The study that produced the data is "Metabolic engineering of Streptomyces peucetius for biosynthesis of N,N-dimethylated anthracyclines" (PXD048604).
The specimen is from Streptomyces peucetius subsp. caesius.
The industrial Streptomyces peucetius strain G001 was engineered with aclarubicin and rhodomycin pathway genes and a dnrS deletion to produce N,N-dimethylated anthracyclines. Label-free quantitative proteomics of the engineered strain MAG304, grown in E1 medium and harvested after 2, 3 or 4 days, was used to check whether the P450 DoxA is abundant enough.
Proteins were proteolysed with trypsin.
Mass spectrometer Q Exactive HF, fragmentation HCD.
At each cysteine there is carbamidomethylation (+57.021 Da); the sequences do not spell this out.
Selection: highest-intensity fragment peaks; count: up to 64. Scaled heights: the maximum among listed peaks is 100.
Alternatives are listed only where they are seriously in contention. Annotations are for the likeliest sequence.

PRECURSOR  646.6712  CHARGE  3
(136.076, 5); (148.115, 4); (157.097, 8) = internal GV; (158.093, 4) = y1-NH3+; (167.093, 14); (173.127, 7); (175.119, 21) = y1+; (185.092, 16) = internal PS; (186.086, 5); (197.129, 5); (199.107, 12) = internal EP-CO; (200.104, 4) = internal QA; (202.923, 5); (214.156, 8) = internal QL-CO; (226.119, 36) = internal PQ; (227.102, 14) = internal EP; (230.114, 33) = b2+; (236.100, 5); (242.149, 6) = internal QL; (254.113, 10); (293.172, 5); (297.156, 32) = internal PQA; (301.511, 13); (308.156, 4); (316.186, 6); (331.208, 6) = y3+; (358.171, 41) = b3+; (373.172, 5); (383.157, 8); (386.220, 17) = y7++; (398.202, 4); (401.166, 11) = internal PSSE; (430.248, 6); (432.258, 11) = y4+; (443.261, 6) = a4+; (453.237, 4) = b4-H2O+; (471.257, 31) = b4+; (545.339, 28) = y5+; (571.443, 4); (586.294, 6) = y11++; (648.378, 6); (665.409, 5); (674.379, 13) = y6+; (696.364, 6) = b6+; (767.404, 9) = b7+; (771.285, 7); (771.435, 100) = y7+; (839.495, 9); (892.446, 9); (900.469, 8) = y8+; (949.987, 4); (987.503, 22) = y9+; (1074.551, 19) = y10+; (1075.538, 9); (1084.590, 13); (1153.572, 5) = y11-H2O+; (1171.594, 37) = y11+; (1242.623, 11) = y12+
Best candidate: TQQLPQAPSSEPELTGVR
Probability correct: 0.99
Could also be: -
Mods: none; Theoretical neutral mass: 1936.9854 Da; Explained intensity: 77%; Cleavages seen: 14 of 17; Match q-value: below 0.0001